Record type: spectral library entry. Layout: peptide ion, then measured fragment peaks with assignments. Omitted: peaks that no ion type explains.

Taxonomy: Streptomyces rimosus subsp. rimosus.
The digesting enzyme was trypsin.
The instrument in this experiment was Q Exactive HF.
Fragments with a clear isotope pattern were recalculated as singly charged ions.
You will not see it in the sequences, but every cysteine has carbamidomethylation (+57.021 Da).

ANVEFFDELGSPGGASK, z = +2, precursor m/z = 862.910
120.081,9% <Imm-F>
147.113,3% <y1>
158.093,2% <a2>
169.061,8% <b2-NH3>
186.088,73% <b2>
201.124,3% <int VE-CO>
214.119,5% <int NV>
229.118,11% <int VE>
234.145,8% <y2>
245.076,3% <int DE>
249.124,2% <int EF-CO>
257.161,6% <a3>
267.149,3% <b3-H2O>
268.130,3% <b3-NH3>
277.119,4% <int EF>
283.141,5% <int PGGA>
285.156,28% <b3>
305.184,3% <y3>
343.161,5% <int NVE>
362.204,6% <y4>
376.188,5% <int VEF>
386.204,9% <a4>
392.145,3% <int FDE>
397.172,8% <b4-NH3>
410.170,2% <int FFD>
414.199,15% <b4>
419.225,5% <y5>
498.272,8% <y6-H2O>
516.280,100% <y6>
533.273,3% <a5>
539.216,3% <int EFFD>
544.241,5% <b5-NH3>
561.267,6% <b5>
585.304,2% <y7-H2O>
603.311,22% <y7>
642.323,5% <y8-H2O>
660.332,54% <y8>
691.309,3% <b6-NH3>
773.416,23% <y9>
884.450,6% <y10-H2O>
902.458,18% <y10>
999.473,3% <y11-H2O>
1017.486,36% <y11>
1146.545,4% <y12-H2O>
1164.554,45% <y12>
1293.615,4% <y13-H2O>
1311.625,36% <y13>
1422.655,6% <y14-H2O>
1440.664,18% <y14>
1539.729,3% <y15>
Confidence: almost certain, 99%

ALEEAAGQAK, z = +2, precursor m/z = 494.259
84.045,5% <Imm-E-H2O>
84.082,32% <Imm-K-NH3>
86.097,70% <Imm-L/I>
101.072,7% <Imm-Q>
102.056,10% <Imm-E>
115.087,11% <int AA-CO>
129.103,28% <y1-H2O>
130.087,6% <y1-NH3>
143.082,7% <int AA>
147.113,14% <y1>
157.134,100% <a2>
185.129,44% <b2>
215.139,5% <int LE-CO>
218.150,13% <y2>
241.083,6% <int EE-H2O>
243.134,7% <int LE>
257.125,6% <int AGQ>
259.093,6% <int EE>
272.125,6% <int EAA>
312.119,12% <int EEA-H2O>
328.162,7% <int AAGQ>
330.131,4% <int EEA>
403.231,28% <y4>
474.268,25% <y5>
545.307,30% <y6>
656.336,5% <y7-H2O>
674.347,21% <y7>
785.380,8% <y8-H2O>
786.371,4% <y8-NH3>
803.390,36% <y8>
Confidence: almost certain, 99%

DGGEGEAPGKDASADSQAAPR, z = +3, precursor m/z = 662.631
145.061,5% <a2>
159.077,7% <int AS>
173.056,22% <b2>
175.120,13% <y1>
186.124,7% <int GK>
187.072,24% <int GE>
201.087,3% <int EA>
212.067,6% <b3-H2O>
230.078,24% <b3>
244.093,9% <int GGE>
255.146,9% <y2-NH3>
258.109,4% <int GEA>
272.172,19% <y2>
283.177,20% <int PGK>
331.125,5% <a4>
341.111,5% <b4-H2O>
343.210,15% <y3>
354.216,3% <int APGK>
359.121,9% <b4>
398.204,12% <int PGKD>
414.247,30% <y4>
469.242,11% <int PGKDA>
527.178,4% <b6-H2O>
542.307,12% <y5>
556.276,10% <int PGKDAS>
598.212,5% <b7-H2O>
616.226,5% <b7>
629.339,40% <y6>
726.351,5% <y7-H2O>
744.365,34% <y7>
814.388,14% <y17++>
902.435,34% <y9>
973.474,19% <y10>
1088.496,36% <y11>
1216.593,14% <y12>
1273.615,20% <y13>
1352.656,13% <y14-H2O>
1370.670,100% <y14>
1423.699,4% <y15-H2O>
1441.707,37% <y15>
1609.762,4% <y17-H2O>
Confidence: almost certain, 99%

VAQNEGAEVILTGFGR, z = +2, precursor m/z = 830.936
143.118,12% <a2>
171.113,15% <b2>
175.119,14% <y1>
200.103,10% <int AQ>
226.083,9% <int NE-H2O>
232.141,9% <y2>
243.109,9% <int QN>
244.093,10% <int NE>
271.177,7% <a3>
299.172,32% <b3>
372.152,7% <int QNE>
436.232,24% <y4>
443.190,5% <int AQNE>
525.230,5% <b5-NH3>
537.280,31% <y5>
542.259,8% <b5>
582.255,5% <b6-NH3>
650.364,41% <y6>
763.448,46% <y7>
782.331,5% <b8-NH3>
799.362,6% <b8>
862.517,38% <y8>
991.560,45% <y9>
1062.599,23% <y10>
1119.619,100% <y11>
1230.655,6% <y12-H2O>
1248.662,33% <y12>
1344.685,8% <y13-H2O>
1362.705,51% <y13>
1472.754,17% <y14-H2O>
Confidence: almost certain, 99%

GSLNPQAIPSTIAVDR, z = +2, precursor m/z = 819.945
175.120,11% <y1>
198.124,2% <int PQ-CO>
201.124,1% <int SL>
226.119,13% <int PQ>
228.135,7% <int LN>
240.135,9% <b3-H2O>
258.146,3% <b3>
290.146,1% <y2>
297.157,21% <int PQA>
313.187,1% <int QAI>
340.163,2% <int NPQ>
354.179,2% <b4-H2O>
372.189,4% <b4>
410.241,10% <int PQAI>
411.198,2% <int NPQA>
460.254,3% <y4>
580.274,5% <b6-NH3>
597.299,1% <b6>
650.331,1% <b7-H2O>
651.311,4% <b7-NH3>
668.338,4% <b7>
761.420,2% <y7>
764.399,2% <b8-NH3>
781.423,4% <b8>
840.460,1% <y8-H2O>
841.449,2% <y8-NH3>
858.470,100% <y8>
971.555,21% <y9>
1042.593,24% <y10>
1153.631,3% <y11-NH3>
1170.653,6% <y11>
1250.679,3% <b13>
1267.705,53% <y12>
1381.740,2% <y13>
Confidence: almost certain, 99%

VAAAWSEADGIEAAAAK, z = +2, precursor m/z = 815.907
129.101,19% <y1-H2O>
143.118,14% <a2>
147.113,13% <y1>
159.092,37% <Imm-W>
171.113,55% <b2>
187.070,8% <int AD>
201.124,9% <y2-NH3>
214.119,13% <int AAA>
218.150,8% <y2>
242.151,78% <b3>
244.094,8% <int ADG>
285.192,17% <a4>
289.187,9% <y3>
313.189,27% <b4>
316.116,9% <int EAD>
360.226,13% <y4>
415.182,7% <int DGIE>
431.264,15% <y5>
471.274,8% <a5>
499.269,8% <b5>
560.308,23% <y6>
730.411,31% <y8>
845.441,20% <y9>
916.478,33% <y10>
1045.519,33% <y11>
1132.550,100% <y12>
1318.631,46% <y13>
1389.671,13% <y14>
Confidence: almost certain, 99%